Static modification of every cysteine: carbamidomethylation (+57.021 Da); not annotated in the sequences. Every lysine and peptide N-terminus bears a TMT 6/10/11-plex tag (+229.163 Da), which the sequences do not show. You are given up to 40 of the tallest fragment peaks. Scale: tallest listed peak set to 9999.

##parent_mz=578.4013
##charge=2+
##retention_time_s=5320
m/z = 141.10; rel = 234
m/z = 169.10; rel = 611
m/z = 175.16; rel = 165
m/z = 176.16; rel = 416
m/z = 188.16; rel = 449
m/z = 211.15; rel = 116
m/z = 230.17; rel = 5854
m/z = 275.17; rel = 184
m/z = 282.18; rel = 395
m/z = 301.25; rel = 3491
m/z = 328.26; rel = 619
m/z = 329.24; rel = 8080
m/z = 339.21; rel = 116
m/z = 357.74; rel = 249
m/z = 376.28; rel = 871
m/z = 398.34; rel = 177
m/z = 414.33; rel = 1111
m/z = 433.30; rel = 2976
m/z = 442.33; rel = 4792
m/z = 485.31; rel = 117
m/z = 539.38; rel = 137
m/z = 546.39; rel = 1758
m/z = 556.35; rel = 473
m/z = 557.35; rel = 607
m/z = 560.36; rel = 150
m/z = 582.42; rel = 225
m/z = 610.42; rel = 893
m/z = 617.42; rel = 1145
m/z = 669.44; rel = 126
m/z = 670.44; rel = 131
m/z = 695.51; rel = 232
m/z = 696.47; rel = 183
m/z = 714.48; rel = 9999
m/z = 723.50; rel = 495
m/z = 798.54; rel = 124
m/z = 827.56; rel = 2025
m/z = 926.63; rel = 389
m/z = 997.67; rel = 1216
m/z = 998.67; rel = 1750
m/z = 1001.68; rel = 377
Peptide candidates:
- VIPAIGK [firm, 99%]
Modified residues: only the fixed ones
Formula: C49[13C]8H100N10[15N]2O12
Theoretical neutral mass: 1154.7793 Da
Error: +7.6 ppm
Matched intensity: 86%
Cleavages seen: 6 of 6
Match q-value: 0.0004
Protein: UPF0210 protein Dhaf_1127 (Dhaf_1127, B8FZW3)
Order not shown by the fragments: none
Peaks accounted for: {"376.28": "y1", "433.30": "y2", "546.39": "y3", "617.42": "y4", "714.48": "y5", "357.74": "y5^2+", "827.56": "y6", "329.24": "b1", "442.33": "b2", "539.38": "b3", "610.42": "b4", "723.50": "b5", "301.25": "a1", "414.33": "a2", "582.42": "a4", "695.51": "a5", "141.10": "internal PA-CO", "169.10": "internal PA", "211.15": "internal IP", "282.18": "internal IPA", "339.21": "internal PAIG", "230.17": "tag ion"}

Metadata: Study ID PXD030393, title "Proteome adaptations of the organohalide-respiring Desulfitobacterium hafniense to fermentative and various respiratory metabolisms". Sample source (organism): Desulfitobacterium hafniense DCB-2. Experimental condition: strain: DCB-2; material: cells; extract: OFF-Gel peptide fraction; fraction: 12. The enzyme used for digestion was trypsin. Instrument used: Orbitrap Fusion Lumos. Fragmentation used: HCD.